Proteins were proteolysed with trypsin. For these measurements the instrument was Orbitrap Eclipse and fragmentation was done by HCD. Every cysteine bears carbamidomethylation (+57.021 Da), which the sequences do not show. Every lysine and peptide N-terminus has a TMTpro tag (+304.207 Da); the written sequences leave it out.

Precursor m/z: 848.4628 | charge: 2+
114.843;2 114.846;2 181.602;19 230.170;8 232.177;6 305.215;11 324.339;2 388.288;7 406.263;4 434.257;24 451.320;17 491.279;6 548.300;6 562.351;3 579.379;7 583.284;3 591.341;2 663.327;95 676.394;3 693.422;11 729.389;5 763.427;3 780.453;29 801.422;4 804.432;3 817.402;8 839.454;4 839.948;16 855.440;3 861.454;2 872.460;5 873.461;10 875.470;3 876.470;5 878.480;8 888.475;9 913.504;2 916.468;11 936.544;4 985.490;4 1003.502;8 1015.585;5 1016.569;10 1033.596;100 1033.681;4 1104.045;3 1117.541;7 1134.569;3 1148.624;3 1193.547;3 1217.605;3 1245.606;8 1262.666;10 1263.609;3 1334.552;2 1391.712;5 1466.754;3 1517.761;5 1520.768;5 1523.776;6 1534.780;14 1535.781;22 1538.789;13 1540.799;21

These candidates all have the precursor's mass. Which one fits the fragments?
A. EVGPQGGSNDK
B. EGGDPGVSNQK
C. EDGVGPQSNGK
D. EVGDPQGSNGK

The answer is B. Counting the matched b and y ions gives 4 for A, 17 for B, 4 for C and 4 for D.

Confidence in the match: confident, 99%
Assignments: 305.215 = cleaved tag | 406.263 = a1 | 434.257 = b1 | 451.320 = y1 | 491.279 = b2 | 548.300 = b3 | 562.351 = y2-17 | 579.379 = y2 | 583.284 = internal-PGVSNQ | 663.327 = b4 | 676.394 = y3-17 | 693.422 = y3 | 763.427 = y4-17 | 780.453 = y4 | 817.402 = b6 | 839.454 = precursor-18^2 | 839.948 = precursor-17^2 | 888.475 = a7 | 916.468 = b7 | 936.544 = y6 | 985.490 = b8-18 | 1003.502 = b8 | 1015.585 = y7-18 | 1016.569 = y7-17 | 1033.596 = y7 | 1117.541 = b9 | 1148.624 = y8 | 1217.605 = a10 | 1245.606 = b10 | 1262.666 = y10